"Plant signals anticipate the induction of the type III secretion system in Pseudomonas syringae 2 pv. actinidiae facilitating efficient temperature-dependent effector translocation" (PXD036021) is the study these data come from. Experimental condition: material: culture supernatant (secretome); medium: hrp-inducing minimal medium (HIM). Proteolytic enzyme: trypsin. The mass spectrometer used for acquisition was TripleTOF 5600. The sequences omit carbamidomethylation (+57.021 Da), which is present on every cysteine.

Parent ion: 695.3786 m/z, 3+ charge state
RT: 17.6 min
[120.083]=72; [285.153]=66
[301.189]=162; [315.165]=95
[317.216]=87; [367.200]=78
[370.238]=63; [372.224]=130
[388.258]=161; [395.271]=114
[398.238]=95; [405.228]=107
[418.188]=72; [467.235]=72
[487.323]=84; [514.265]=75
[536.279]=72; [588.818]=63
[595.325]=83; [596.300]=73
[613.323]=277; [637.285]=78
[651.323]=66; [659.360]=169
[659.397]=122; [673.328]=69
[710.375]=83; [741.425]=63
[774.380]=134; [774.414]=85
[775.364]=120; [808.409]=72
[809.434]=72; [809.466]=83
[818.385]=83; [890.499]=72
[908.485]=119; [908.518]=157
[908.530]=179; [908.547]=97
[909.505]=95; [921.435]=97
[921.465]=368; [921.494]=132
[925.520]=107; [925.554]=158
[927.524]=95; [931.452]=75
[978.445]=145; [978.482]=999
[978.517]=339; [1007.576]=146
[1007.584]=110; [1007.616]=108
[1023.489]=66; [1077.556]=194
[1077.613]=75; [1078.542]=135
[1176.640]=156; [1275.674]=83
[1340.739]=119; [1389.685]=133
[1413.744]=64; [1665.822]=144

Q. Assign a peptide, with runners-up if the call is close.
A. {"VANLSQPVVVVGFDGDVAGLK": "90%"}

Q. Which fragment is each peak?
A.
ion	m/z
imm F	120.083
b3	285.153
internal NLS	315.165
y3	317.216
y4	388.258
b4	398.238
y5	487.323
y12^2	588.818
b6-H2O	595.325
b6-NH3	596.300
b6	613.323
y7	659.360
b7	710.375
y8	774.414
b8	809.466
b9-H2O	890.499
b9	908.518
y9	921.465
y10	978.482
b10	1007.584
y11	1077.556
y12	1176.640
y13	1275.674

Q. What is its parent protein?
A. Sugar ABC transporter substrate-binding protein (YA0595_27150, A0AAW4E7G5), residues 231 to 251.